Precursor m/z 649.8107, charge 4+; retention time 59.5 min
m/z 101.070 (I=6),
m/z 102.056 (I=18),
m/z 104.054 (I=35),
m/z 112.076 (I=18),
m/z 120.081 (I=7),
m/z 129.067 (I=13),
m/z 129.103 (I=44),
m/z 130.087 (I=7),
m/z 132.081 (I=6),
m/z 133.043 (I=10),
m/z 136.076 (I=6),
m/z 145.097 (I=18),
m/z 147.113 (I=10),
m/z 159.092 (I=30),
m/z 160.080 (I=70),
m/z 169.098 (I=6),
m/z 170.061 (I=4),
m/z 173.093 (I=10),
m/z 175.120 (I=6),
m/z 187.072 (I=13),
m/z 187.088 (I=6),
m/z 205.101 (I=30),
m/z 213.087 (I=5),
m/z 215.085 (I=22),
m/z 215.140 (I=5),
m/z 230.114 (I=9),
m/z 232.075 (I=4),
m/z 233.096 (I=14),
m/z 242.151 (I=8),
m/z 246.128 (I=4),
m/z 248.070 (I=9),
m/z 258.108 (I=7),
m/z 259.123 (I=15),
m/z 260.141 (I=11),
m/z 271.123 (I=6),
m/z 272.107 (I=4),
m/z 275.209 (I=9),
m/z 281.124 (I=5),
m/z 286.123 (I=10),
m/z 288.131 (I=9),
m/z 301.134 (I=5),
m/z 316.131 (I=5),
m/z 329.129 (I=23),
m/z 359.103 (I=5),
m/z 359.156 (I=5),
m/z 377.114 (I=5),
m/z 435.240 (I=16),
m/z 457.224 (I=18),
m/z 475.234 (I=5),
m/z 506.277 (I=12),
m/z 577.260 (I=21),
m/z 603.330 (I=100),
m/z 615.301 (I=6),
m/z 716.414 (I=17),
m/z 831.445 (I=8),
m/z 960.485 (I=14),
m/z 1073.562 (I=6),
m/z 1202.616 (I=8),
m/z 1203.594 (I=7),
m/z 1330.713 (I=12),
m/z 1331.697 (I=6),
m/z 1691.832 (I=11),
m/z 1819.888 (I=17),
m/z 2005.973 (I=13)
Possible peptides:
1) MTAGETWESC(cam)IKEIEDLPAC(cam)KK - 99%
PTMs: carbamidomethylation on C10 and carbamidomethylation on C20
Molecular formula: C110H178N28O38S3
Calculated mass: 2595.2019 Da
Precursor error: +4.5 ppm
Backbone bonds with an ion: 14 of 21
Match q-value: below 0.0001
Neutral mass: 2595.214 Da
Order not shown by the fragments: M1-T2, A3-T6, E8-I11
Interpreted peaks:
ion	m/z
y1	147.113
y2	275.209
y3	435.240
y4	506.277
y5	603.330
y6	716.414
y7	831.445
y8	960.485
y9	1073.562
y10	1202.616
y11	1330.713
y15	1819.888
y16	2005.973
b2	233.096
y1-H2O	129.103
y1-NH3	130.087
b2-H2O	215.085
b3-H2O	286.123
a2	205.101
int(AG-CO)	101.070
int(AG)	129.067
int(TA-CO)	145.097
int(PA)	169.098
int(TA)	173.093
int(GE)	187.072
int(TAG)	230.114
int(AC(cam))	232.075
int(SC(cam))	248.070
int(AGE)	258.108
int(WE)	316.131
int(PAC(cam))	329.129
int(ESC(cam)-H2O)	359.103
int(TAGE)	359.156
int(ESC(cam))	377.114
int(PAC(cam)K)	457.224
imm(E)	102.056
imm(M)	104.054
imm(C(cam))	133.043
imm(W)	159.092

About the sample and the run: Sample conditions: material: cell pellet. The digesting enzyme was trypsin. Mass spectrometer used: Q Exactive.